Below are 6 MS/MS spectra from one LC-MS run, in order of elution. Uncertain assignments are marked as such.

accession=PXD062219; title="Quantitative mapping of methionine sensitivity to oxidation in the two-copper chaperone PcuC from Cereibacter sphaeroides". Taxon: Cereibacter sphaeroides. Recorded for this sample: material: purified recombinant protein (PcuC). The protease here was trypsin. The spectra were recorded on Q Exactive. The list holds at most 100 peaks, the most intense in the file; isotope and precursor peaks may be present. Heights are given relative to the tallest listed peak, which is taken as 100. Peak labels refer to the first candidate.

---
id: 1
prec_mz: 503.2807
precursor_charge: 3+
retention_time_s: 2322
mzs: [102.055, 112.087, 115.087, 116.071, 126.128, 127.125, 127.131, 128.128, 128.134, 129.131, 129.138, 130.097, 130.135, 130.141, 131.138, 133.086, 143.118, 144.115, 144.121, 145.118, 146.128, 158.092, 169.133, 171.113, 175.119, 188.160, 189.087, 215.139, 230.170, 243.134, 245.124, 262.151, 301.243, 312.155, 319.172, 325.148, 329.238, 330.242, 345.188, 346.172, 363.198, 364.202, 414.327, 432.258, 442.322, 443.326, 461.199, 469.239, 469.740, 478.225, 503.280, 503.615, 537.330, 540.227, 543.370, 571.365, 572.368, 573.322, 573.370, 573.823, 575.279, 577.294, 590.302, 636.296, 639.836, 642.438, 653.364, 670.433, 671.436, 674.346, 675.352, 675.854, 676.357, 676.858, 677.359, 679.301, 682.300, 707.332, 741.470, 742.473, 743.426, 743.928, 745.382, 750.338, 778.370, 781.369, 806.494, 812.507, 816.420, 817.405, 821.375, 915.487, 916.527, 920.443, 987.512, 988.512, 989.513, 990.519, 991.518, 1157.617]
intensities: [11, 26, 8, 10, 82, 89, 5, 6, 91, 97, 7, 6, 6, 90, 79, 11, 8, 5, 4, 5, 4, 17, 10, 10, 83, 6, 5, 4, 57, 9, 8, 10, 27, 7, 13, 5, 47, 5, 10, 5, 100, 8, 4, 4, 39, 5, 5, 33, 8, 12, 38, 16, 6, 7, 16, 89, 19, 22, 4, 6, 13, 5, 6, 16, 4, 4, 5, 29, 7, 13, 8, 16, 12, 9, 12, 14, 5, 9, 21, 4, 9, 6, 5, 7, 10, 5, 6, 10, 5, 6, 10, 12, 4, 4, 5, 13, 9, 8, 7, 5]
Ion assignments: nothing assigned
Matches: no reliable match

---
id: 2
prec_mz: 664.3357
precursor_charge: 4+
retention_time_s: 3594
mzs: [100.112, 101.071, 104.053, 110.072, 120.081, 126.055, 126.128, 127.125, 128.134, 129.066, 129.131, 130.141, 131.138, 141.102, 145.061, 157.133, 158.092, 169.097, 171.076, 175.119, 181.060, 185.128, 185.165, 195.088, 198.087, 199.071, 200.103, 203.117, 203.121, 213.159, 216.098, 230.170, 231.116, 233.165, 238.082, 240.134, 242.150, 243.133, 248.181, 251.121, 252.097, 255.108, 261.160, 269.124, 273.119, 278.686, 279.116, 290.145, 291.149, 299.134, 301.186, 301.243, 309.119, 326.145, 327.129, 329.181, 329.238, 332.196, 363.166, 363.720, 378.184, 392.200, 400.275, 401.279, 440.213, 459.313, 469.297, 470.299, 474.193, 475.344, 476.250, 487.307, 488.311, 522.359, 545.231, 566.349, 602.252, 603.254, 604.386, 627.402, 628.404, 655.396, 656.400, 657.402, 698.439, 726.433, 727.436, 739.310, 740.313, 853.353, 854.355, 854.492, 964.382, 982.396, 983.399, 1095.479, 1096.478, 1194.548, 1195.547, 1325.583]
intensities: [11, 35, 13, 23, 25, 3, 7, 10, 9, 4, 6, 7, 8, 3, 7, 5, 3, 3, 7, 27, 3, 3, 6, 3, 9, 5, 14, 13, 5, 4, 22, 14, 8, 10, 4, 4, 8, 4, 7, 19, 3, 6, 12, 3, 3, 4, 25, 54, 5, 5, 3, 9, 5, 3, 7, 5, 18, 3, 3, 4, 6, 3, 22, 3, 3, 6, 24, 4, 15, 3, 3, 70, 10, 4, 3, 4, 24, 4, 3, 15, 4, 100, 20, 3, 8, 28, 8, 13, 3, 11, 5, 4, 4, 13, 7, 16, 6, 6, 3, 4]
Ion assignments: [(175.119, "y1"), (290.145, "y2"), (474.193, "y4"), (545.231, "y5"), (273.119, "y5^2+"), (602.252, "y6"), (739.310, "y7"), (853.353, "y8"), (982.396, "y9"), (1095.479, "y10"), (1194.548, "y11"), (1325.583, "y12"), (329.238, "b1"), (400.275, "b2"), (487.307, "b3"), (655.396, "b5"), (726.433, "b6"), (854.492, "b7"), (158.092, "y1-NH3"), (964.382, "y9-H2O"), (469.297, "b3-H2O"), (566.349, "b4-H2O"), (301.243, "a1"), (459.313, "a3"), (627.402, "a5"), (698.439, "a6"), (129.066, "internal GA"), (141.102, "internal PA-CO"), (145.061, "internal SG"), (157.133, "internal AI-CO"), (169.097, "internal PA"), (185.128, "internal AI"), (185.165, "internal VI-CO"), (195.088, "internal HG"), (198.087, "internal GAS(-h2o)"), (200.103, "internal AQ"), (203.121, "internal MV-CO"), (213.159, "internal VI"), (216.098, "internal QS"), (231.116, "internal MV"), (233.165, "internal IF-CO"), (240.134, "internal PAA"), (242.150, "internal GAI"), (243.133, "internal IE"), (251.121, "internal FM-CO"), (261.160, "internal IF"), (279.116, "internal FM"), (329.181, "internal SGAI"), (332.196, "internal AIF"), (378.184, "internal FMV"), (392.200, "internal IFM"), (101.071, "imm(Q)"), (104.053, "imm(M)"), (110.072, "imm(H)"), (120.081, "imm(F)"), (230.170, "tag ion"), (126.128, "tag reporter"), (127.125, "tag reporter"), (128.134, "tag reporter"), (129.131, "tag reporter"), (130.141, "tag reporter"), (131.138, "tag reporter"), (291.149, "y2 M+1"), (401.279, "b2 M+1"), (470.299, "b3-H2O M+1"), (488.311, "b3 M+1"), (603.254, "y6 M+1"), (628.404, "a5 M+1"), (656.400, "b5 M+1"), (657.402, "b5 M+2"), (727.436, "b6 M+1"), (740.313, "y7 M+1"), (854.355, "y8 M+1"), (983.399, "y9 M+1"), (1096.478, "y10 M+1"), (1195.547, "y11 M+1")]
Matches:
1. (tmt)-VASPAAQSGAIFMVIENHGAS(-h2o)DDR 50%
2. (tmt)-VASPAAQSGAIFMVIENHGASD(-h2o)DR 40%

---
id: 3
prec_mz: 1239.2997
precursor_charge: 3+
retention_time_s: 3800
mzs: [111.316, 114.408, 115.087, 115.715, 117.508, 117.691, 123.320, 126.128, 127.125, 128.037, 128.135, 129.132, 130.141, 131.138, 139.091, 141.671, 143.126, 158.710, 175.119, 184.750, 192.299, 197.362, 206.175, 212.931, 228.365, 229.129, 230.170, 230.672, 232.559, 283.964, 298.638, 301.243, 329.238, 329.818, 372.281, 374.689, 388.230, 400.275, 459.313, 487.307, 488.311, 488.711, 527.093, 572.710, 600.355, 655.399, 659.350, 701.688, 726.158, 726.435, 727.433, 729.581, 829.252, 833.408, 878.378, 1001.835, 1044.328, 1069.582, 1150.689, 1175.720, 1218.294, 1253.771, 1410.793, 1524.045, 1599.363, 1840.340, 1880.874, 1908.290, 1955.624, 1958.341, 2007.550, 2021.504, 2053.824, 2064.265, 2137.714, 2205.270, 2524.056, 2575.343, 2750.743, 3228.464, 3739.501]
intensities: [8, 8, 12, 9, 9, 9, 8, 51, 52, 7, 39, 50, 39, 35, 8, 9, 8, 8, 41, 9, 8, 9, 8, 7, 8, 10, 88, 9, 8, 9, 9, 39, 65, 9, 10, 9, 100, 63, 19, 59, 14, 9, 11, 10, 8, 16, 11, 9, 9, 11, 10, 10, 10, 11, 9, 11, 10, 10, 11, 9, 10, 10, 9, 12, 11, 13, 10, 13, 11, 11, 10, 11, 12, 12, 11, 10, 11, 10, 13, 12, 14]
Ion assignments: [(175.119, "y1"), (388.230, "y4"), (833.408, "y9"), (329.238, "b1"), (400.275, "b2"), (487.307, "b3"), (655.399, "b5"), (726.435, "b6"), (1069.582, "b10"), (229.129, "y2-NH3"), (1880.874, "y19-NH3"), (301.243, "a1"), (372.281, "a2"), (459.313, "a3"), (230.170, "tag ion"), (126.128, "tag reporter"), (127.125, "tag reporter"), (128.135, "tag reporter"), (129.132, "tag reporter"), (130.141, "tag reporter"), (131.138, "tag reporter"), (488.311, "b3 M+1"), (727.433, "b6 M+1")]
Matches:
1. (tmt)-VASPAAQSGAIFM(ox)VIENHGASDDRLVSAATDAAAR as its M+1 isotope 90%

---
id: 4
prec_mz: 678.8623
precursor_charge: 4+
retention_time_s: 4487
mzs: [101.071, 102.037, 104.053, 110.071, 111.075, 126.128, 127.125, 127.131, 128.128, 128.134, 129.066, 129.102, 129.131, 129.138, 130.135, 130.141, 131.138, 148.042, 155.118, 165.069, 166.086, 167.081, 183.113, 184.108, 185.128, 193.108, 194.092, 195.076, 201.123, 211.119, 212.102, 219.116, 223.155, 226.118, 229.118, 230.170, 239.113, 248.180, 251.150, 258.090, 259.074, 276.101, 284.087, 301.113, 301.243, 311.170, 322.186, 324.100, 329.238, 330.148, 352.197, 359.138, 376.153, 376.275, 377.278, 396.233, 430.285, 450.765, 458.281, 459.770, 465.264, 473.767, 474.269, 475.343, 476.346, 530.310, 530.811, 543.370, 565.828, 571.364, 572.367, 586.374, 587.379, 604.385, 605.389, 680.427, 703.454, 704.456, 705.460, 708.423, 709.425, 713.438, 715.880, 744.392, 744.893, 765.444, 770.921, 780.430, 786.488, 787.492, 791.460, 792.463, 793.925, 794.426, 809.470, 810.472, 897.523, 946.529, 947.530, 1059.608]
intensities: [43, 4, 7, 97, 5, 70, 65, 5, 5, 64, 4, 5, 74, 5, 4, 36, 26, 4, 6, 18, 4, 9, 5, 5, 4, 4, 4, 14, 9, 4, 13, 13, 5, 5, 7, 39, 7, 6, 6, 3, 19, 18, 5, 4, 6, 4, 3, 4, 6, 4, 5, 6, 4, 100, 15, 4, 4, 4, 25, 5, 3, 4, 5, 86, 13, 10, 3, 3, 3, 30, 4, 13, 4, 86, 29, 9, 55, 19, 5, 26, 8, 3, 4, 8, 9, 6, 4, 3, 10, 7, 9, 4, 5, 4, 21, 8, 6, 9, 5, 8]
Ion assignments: [(376.275, "y1"), (475.343, "y2"), (604.385, "y3"), (703.454, "y4"), (329.238, "b1"), (458.281, "b2"), (571.364, "b3"), (708.423, "b4"), (809.470, "b5"), (946.529, "b6"), (473.767, "b6^2+"), (1059.608, "b7"), (530.310, "b7^2+"), (565.828, "b8^2+"), (715.880, "b11^2+"), (744.392, "b12^2+"), (586.374, "y3-H2O"), (791.460, "b5-H2O"), (396.233, "b5-H2O^2+"), (301.243, "a1"), (430.285, "a2"), (543.370, "a3"), (680.427, "a4"), (129.066, "internal AG"), (185.128, "internal LA"), (201.123, "internal VE-CO"), (211.119, "internal HT-CO"), (223.155, "internal LH-CO"), (229.118, "internal VE"), (239.113, "internal HT"), (251.150, "internal LH"), (301.113, "internal GQD"), (322.186, "internal HLA"), (352.197, "internal LHT"), (101.071, "imm(Q)"), (104.053, "imm(M)"), (110.071, "imm(H)"), (230.170, "tag ion"), (126.128, "tag reporter"), (127.125, "tag reporter"), (127.131, "tag reporter"), (128.128, "tag reporter"), (128.134, "tag reporter"), (129.131, "tag reporter"), (129.138, "tag reporter"), (130.135, "tag reporter"), (130.141, "tag reporter"), (131.138, "tag reporter"), (111.075, "imm(H) M+1"), (377.278, "y1 M+1"), (474.269, "b6^2+ M+1"), (476.346, "y2 M+1"), (530.811, "b7^2+ M+1"), (572.367, "b3 M+1"), (587.379, "y3-H2O M+1"), (605.389, "y3 M+1"), (704.456, "y4 M+1"), (705.460, "y4 M+2"), (709.425, "b4 M+1"), (744.893, "b12^2+ M+1"), (792.463, "b5-H2O M+1"), (810.472, "b5 M+1"), (947.530, "b6 M+1")]
Matches:
1. (tmt)-VELHTHLAGQDGIM(ox)Q(deam)MVEVK(tmt) as its M+2 isotope 65%
2. (tmt)-VELHTHLAGQDGIM(ox)QMVEVK(tmt) as its M+3 isotope 20%

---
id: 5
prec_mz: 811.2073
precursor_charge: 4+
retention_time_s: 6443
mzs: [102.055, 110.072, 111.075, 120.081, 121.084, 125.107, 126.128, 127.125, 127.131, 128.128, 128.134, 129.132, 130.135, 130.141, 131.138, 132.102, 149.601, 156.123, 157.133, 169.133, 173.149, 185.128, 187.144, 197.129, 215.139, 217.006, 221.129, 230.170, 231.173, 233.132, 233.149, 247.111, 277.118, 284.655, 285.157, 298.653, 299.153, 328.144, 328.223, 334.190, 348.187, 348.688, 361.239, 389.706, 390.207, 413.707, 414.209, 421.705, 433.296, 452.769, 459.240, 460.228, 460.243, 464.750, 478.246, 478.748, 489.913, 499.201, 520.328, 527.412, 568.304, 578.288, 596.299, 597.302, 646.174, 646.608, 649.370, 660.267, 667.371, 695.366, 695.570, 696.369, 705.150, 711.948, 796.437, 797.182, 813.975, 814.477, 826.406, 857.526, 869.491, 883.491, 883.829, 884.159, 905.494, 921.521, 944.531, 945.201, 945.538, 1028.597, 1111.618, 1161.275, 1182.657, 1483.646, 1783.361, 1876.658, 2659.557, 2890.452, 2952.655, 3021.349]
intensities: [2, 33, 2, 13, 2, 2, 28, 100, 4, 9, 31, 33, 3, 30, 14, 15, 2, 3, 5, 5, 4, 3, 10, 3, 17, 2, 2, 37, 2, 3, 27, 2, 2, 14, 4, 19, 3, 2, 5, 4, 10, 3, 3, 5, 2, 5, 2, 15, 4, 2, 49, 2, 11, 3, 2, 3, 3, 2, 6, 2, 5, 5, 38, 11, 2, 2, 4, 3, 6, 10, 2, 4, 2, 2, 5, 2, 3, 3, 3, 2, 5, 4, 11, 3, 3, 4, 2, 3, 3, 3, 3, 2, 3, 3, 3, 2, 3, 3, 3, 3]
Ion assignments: [(132.102, "y1"), (233.149, "y2"), (459.240, "b3"), (596.299, "b4"), (298.653, "b4^2+"), (695.366, "b5"), (348.187, "b5^2+"), (421.705, "b6^2+"), (478.246, "b7^2+"), (215.139, "y2-H2O"), (328.223, "y3-H2O"), (578.288, "b4-H2O"), (568.304, "a4"), (667.371, "a5"), (157.133, "internal IA-CO"), (185.128, "internal IA"), (247.111, "internal VM(ox)"), (869.491, "internal PLK(tmt)EGD"), (102.055, "imm(E)"), (110.072, "imm(H)"), (230.170, "tag ion"), (126.128, "tag reporter"), (127.125, "tag reporter"), (127.131, "tag reporter"), (128.128, "tag reporter"), (128.134, "tag reporter"), (129.132, "tag reporter"), (130.135, "tag reporter"), (130.141, "tag reporter"), (131.138, "tag reporter"), (111.075, "imm(H) M+1"), (231.173, "tag ion M+1"), (299.153, "b4^2+ M+1"), (348.688, "b5^2+ M+1"), (460.243, "b3 M+1"), (597.302, "b4 M+1"), (696.369, "b5 M+1")]
Matches:
1. (tmt)-GGDHVM(ox)LMGLTK(tmt)PLK(tmt)EGDEIALTL 50%
2. (tmt)-GGDHVMLM(ox)GLTK(tmt)PLK(tmt)EGDEIALTL 40%

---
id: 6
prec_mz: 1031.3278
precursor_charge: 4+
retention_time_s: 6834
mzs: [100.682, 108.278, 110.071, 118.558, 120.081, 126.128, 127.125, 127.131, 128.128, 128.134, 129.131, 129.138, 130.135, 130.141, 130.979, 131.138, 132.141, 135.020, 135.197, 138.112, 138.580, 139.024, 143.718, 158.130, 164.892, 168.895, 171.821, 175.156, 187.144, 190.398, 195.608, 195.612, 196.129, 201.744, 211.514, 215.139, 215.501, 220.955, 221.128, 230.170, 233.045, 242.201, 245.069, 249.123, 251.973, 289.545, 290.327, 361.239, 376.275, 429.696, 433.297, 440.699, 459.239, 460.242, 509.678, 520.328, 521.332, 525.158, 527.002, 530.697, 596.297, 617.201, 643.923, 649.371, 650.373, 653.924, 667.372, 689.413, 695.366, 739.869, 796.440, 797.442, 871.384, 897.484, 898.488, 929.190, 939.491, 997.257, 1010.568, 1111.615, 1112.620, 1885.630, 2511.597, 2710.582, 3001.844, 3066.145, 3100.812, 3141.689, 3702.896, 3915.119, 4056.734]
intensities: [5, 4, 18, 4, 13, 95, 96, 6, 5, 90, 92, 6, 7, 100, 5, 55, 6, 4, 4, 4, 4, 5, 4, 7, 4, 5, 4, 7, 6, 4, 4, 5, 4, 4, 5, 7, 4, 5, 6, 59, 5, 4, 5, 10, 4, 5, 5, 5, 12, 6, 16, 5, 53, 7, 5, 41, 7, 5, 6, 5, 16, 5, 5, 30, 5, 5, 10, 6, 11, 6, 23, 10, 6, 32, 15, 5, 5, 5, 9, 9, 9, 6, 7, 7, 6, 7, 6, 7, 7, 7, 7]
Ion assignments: [(376.275, "y1"), (433.297, "y2"), (520.328, "y3"), (649.371, "y4"), (796.440, "y5"), (897.484, "y6"), (1010.568, "y7"), (1111.615, "y8"), (459.239, "b3"), (596.297, "b4"), (695.366, "b5"), (939.491, "b7"), (667.372, "a5"), (187.144, "internal LT-CO"), (215.139, "internal LT"), (221.128, "internal TF-CO"), (249.123, "internal TF"), (110.071, "imm(H)"), (120.081, "imm(F)"), (230.170, "tag ion"), (126.128, "tag reporter"), (127.125, "tag reporter"), (127.131, "tag reporter"), (128.128, "tag reporter"), (128.134, "tag reporter"), (129.131, "tag reporter"), (129.138, "tag reporter"), (130.135, "tag reporter"), (130.141, "tag reporter"), (131.138, "tag reporter"), (132.141, "tag reporter M+1"), (460.242, "b3 M+1"), (521.332, "y3 M+1"), (650.373, "y4 M+1"), (797.442, "y5 M+1"), (898.488, "y6 M+1"), (1112.620, "y8 M+1")]
Matches:
1. (tmt)-GGDHVMLM(ox)GLTK(tmt)PLK(tmt)EGDEIALTLTFESGK(tmt) as its M+2 isotope 85%